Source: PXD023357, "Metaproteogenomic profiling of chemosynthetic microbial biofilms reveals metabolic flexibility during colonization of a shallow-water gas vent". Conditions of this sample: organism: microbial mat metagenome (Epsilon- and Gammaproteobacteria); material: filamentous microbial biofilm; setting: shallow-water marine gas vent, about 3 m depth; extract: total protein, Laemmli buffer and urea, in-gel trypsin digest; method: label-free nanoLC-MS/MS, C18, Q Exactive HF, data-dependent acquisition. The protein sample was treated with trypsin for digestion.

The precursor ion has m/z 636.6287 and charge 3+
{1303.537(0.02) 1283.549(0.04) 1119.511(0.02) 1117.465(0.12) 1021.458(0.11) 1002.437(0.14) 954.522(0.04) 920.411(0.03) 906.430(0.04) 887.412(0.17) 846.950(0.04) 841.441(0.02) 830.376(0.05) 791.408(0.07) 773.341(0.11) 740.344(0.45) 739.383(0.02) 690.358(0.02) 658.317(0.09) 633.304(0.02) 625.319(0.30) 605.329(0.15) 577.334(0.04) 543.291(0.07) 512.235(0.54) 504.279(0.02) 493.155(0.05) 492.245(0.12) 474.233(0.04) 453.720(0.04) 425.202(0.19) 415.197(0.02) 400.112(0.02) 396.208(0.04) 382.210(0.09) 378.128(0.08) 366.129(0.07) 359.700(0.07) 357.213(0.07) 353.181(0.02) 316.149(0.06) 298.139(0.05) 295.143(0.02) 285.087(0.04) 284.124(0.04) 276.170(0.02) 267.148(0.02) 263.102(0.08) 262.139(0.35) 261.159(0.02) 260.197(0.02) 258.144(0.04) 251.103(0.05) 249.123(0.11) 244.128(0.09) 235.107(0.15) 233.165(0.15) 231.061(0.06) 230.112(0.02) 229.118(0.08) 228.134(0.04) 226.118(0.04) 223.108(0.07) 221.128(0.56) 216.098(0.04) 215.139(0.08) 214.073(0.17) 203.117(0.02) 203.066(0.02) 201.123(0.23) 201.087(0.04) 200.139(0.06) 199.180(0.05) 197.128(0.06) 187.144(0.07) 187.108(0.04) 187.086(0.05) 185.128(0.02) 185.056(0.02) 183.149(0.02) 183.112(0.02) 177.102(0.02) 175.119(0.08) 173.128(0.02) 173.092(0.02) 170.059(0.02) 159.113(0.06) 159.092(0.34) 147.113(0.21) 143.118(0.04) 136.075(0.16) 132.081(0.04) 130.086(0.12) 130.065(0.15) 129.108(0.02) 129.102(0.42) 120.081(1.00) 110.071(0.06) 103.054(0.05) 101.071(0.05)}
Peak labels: y1 147.113, y2 262.139, y3 425.202, y4 512.235, y5 625.319, y6 740.344, y7 887.412, y8 1002.437, y9 1117.465, y10 1303.537, y13^2 830.376, b2 249.123, b4 492.245, b5 605.329, b6 791.408, b6^2 396.208, b7 906.430, b7^2 453.720, b8 1021.458, b10 1283.549, y1-H2O 129.102, y1-NH3 130.086, y2-H2O 244.128, b4-H2O 474.233, a2 221.128, a5 577.334, internal-IS-CO 173.128, internal-IS-H2O 183.112, internal-IS 201.123, internal-DD-CO 203.066, internal-SY-CO 223.108, internal-DL 229.118, internal-DD 231.061, internal-DF-CO 235.107, internal-SY 251.103, internal-DF 263.102, internal-FK 276.170, internal-DIS-H2O 298.139, internal-DIS 316.149, internal-KDL 357.213, internal-SYD 366.129, internal-DDF 378.128, internal-DLW 415.197, internal-DDFD 493.155, internal-FKDL 504.279, internal-KDLW 543.291, F immonium 120.081, Y immonium 136.075, W immonium 159.092
Putative peptide: TFKDLWDDFDISYDK
Confidence in the match: 99%
Mods: none; Elemental formula: C89H122N18O29; Precursor mass error: +0.9 ppm; Intensity explained: 75%; Neutral mass: 1906.864 Da; Order not shown by the fragments: T1-F2, K3-D4